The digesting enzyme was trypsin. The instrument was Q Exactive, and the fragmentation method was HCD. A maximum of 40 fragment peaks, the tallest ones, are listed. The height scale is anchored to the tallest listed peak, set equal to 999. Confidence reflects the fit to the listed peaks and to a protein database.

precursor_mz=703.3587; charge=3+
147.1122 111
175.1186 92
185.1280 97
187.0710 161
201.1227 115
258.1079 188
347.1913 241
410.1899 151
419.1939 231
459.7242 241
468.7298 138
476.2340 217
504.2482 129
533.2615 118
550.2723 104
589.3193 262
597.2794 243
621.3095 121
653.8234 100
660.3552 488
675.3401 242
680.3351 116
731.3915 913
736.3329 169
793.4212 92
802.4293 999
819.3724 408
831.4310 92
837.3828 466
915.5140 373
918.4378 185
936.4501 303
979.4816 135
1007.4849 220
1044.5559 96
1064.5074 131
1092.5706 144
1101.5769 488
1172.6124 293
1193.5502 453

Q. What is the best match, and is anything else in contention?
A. AHNINADTVAGELAAALEAEK
Conf.: 0.99

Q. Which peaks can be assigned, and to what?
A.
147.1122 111 y1
175.1186 92 unassigned
185.1280 97 internal-LA
187.0710 161 internal-AD
201.1227 115 internal-TV
258.1079 188 internal-AGE
347.1913 241 y3
410.1899 151 b8-H2O++
419.1939 231 b8++
459.7242 241 b9-H2O++
468.7298 138 b9++
476.2340 217 y4
504.2482 129 b10++
533.2615 118 unassigned
550.2723 104 b5
589.3193 262 y5
597.2794 243 b12++
621.3095 121 b6
653.8234 100 b13++
660.3552 488 y6
675.3401 242 unassigned
680.3351 116 b14-H2O++
731.3915 913 y7
736.3329 169 b7
793.4212 92 unassigned
802.4293 999 y8
819.3724 408 b8-H2O
831.4310 92 unassigned
837.3828 466 b8
915.5140 373 y9
918.4378 185 b9-H2O
936.4501 303 b9
979.4816 135 unassigned
1007.4849 220 b10
1044.5559 96 y10
1064.5074 131 b11
1092.5706 144 unassigned
1101.5769 488 y11
1172.6124 293 y12
1193.5502 453 b12

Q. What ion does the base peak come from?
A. m/z 802.4293, ion y8, the last 8 residues (AAALEAEK), charge 1+.

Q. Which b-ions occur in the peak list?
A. b5, b6, b7, b8, b9, b10, b11, b12 and b13.